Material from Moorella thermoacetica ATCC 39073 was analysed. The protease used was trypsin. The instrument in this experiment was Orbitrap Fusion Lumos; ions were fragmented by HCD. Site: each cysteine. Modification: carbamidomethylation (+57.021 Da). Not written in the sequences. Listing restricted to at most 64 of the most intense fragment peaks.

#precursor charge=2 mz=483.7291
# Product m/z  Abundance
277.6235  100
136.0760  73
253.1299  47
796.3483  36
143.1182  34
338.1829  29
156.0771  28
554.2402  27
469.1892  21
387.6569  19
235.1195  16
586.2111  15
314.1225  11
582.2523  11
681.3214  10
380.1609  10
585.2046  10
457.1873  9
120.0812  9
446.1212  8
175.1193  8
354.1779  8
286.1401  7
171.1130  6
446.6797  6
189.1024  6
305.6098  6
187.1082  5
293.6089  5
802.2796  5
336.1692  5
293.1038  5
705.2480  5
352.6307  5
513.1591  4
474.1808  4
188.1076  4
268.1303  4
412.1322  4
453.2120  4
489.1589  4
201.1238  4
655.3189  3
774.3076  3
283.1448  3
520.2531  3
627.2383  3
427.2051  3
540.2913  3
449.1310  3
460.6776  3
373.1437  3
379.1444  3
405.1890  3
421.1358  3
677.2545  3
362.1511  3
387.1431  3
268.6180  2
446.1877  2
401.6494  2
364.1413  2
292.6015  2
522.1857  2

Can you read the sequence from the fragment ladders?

The precursor appears at m/z 483.7291 with charge 2+; its neutral mass is 965.444 Da.

y series, reading in from the C-terminus, initial value water plus a proton (19.018):
y1 175.1193: +156.1015 = R
y2 338.1829: +163.0636 = Y
y3 453.2120: +115.0291 = D
y4 582.2523: +129.0403 = E
y5 681.3214: +99.0691 = V
y6 796.3483: +115.0269 = D
From the final y ion to the full peptide (MH+): 170.10 = possibly A + V, or G + L/I (order not shown)

b ladder, starting at 1.007 for a proton, read from the N-terminus:
b2 171.1130: +170.1057 = possibly A + V, or G + L/I (order not shown)
b3 286.1401: +115.0271 = D

These steps get as far as [170.1057 Da]DVEDYR, leaving the gaps open.

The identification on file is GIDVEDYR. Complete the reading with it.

- GI: calculated 170.106, observed 170.1057
The peptide's calculated mass is 965.445 Da.

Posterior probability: 99%
Labelled peaks: 136.0760 [Imm-Y], 796.3483 [y(6)], 143.1182 [a(2)], 338.1829 [y(2)], 582.2523 [y(4)], 681.3214 [y(5)], 175.1193 [y(1)], 286.1401 [b(3)], 171.1130 [b(2)], 268.1303 [b(3)-H2O], 453.2120 [y(3)]